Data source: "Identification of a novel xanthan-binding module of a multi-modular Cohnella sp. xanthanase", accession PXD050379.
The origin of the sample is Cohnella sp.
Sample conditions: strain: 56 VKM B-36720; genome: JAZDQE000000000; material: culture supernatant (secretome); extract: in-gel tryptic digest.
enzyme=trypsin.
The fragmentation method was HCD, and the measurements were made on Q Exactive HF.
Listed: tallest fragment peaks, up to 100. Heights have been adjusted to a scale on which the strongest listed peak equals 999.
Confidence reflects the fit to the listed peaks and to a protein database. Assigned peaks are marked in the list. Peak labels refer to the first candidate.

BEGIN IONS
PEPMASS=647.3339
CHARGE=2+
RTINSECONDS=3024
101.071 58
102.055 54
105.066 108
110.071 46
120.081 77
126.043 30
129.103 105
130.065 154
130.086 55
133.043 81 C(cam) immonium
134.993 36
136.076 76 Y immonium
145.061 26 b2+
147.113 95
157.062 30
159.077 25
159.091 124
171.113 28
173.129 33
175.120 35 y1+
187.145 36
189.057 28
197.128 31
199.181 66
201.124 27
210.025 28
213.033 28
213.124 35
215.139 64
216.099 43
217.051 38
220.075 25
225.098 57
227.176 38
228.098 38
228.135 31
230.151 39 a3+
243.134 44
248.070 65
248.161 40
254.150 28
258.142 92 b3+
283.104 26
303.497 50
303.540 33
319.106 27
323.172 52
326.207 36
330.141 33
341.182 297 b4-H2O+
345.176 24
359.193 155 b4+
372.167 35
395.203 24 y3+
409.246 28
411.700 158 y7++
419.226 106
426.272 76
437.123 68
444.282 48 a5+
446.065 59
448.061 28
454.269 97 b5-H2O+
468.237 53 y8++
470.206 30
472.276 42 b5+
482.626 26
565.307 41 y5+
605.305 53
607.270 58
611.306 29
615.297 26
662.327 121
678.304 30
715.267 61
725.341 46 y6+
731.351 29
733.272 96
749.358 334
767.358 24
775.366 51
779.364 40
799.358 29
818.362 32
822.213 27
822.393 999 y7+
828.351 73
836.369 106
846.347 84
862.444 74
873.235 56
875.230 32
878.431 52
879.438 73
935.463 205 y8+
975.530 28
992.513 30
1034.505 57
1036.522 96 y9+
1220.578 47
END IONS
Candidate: SGLTLPC[+57.0215]GIYGR [very high]
Calculated mass: 1292.6547 Da
Precursor error: -1.1 ppm
Cleavages seen: 8 of 11
Protein match: Class I SAM-dependent methyltransferase (KB449_11400, A0ABT6TFF1)
Residues: 273-284
Precursor neutral mass: 1292.653 Da
Stretches of unproven order: S1-G2, G8-I9, Y10-G11